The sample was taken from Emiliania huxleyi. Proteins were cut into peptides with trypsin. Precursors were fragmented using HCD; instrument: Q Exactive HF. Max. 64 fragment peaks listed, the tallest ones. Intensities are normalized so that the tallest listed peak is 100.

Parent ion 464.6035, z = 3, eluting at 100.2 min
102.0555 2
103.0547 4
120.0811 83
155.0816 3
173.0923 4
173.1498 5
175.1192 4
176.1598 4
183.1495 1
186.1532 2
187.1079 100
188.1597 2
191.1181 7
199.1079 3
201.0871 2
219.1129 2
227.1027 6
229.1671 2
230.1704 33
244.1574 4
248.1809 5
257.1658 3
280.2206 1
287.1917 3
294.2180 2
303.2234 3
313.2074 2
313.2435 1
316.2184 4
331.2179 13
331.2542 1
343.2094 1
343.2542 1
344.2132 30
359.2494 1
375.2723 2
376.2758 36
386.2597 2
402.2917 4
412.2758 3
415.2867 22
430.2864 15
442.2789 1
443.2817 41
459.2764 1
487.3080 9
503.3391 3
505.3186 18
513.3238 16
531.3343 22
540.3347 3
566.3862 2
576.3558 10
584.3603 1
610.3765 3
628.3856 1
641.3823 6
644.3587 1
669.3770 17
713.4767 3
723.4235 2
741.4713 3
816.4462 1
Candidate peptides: {"(+229.16)-NVPEFAEK(+229.16)": 0.99}
Modifications: a TMT 6/10/11-plex tag on the N-terminus and a TMT 6/10/11-plex tag on K8
Mass error: +1.8 ppm
Explained intensity: 58%
Backbone bonds with an ion: 7 of 7
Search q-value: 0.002
Source protein: Phosphoglycerate kinase (PGK_1, R1FZ52)
Location: 165-172
Precursor neutral mass: 1390.789 Da
Peak identities:
102.0555 2 imm. E
103.0547 4 ?
120.0811 83 imm. F
155.0816 3 ?
173.0923 4 int(AE-CO)
173.1498 5 ?
175.1192 4 ?
176.1598 4 ?
183.1495 1 ?
186.1532 2 ?
187.1079 100 ?
188.1597 2 ?
191.1181 7 int(FA-CO)
199.1079 3 int(PE-CO)
201.0871 2 int(AE)
219.1129 2 int(FA)
227.1027 6 int(PE)
229.1671 2 ?
230.1704 33 intact tag
244.1574 4 y2-H2O++
248.1809 5 ?
257.1658 3 ?
280.2206 1 ?
287.1917 3 ?
294.2180 2 ?
303.2234 3 ?
313.2074 2 ?
313.2435 1 ?
316.2184 4 a1+
331.2179 13 ?
331.2542 1 ?
343.2094 1 ?
343.2542 1 ?
344.2132 30 b1+
359.2494 1 y1-NH3+
375.2723 2 ?
376.2758 36 y1+
386.2597 2 ?
402.2917 4 ?
412.2758 3 ?
415.2867 22 a2+
430.2864 15 ?
442.2789 1 ?
443.2817 41 b2+
459.2764 1 ?
487.3080 9 y2-H2O+
503.3391 3 ?
505.3186 18 y2+
513.3238 16 ?
531.3343 22 ?
540.3347 3 b3+
566.3862 2 ?
576.3558 10 y3+
584.3603 1 ?
610.3765 3 ?
628.3856 1 ?
641.3823 6 a4+
644.3587 1 ?
669.3770 17 b4+
713.4767 3 ?
723.4235 2 y4+
741.4713 3 ?
816.4462 1 b5+